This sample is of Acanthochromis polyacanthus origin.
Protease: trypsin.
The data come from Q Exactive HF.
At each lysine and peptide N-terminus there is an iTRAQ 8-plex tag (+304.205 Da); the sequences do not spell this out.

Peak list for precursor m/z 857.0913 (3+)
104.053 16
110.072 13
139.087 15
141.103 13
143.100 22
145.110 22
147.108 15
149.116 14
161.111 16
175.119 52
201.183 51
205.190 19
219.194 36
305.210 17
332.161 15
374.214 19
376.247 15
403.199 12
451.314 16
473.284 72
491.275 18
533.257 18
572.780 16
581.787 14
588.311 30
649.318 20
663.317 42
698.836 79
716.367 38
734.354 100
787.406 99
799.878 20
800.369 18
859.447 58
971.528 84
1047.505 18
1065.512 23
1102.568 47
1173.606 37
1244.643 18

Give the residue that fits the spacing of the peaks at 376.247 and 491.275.
The gap equals 115.028 and corresponds to aspartate (D), which has a residue mass of 115.027.

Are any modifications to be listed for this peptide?
The answer is no.

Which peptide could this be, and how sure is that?
ADRDESSPYAAMLAAQDVAQR (99%)

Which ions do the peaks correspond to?
y1 = 175.119 | y3 = 374.214 | y4 = 473.284 | y5 = 588.311 | y6 = 716.367 | y7 = 787.406 | y9 = 971.528 | y10 = 1102.568 | y11 = 1173.606 | y12 = 1244.643 | b1 = 376.247 | b2 = 491.275 | b7 = 1065.512 | b7^2 = 533.257 | b8^2 = 581.787 | b9^2 = 663.317 | b10^2 = 698.836 | b11^2 = 734.354 | b12^2 = 799.878 | b7-H2O = 1047.505 | b8-H2O^2 = 572.780 | internal PYA = 332.161 | internal PYAA = 403.199 | immonium M = 104.053 | tag ion = 305.210

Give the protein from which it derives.
Small ribosomal subunit protein uS11 (A0A3Q1HYF2), residues 64 to 84.

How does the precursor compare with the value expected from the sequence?
Against the calculated m/z of 857.0921, the error is -1.0 ppm.

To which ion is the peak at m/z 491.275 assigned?
The annotation at m/z 491.275 is b2, which stands for the first 2 residues (AD), charge 1+.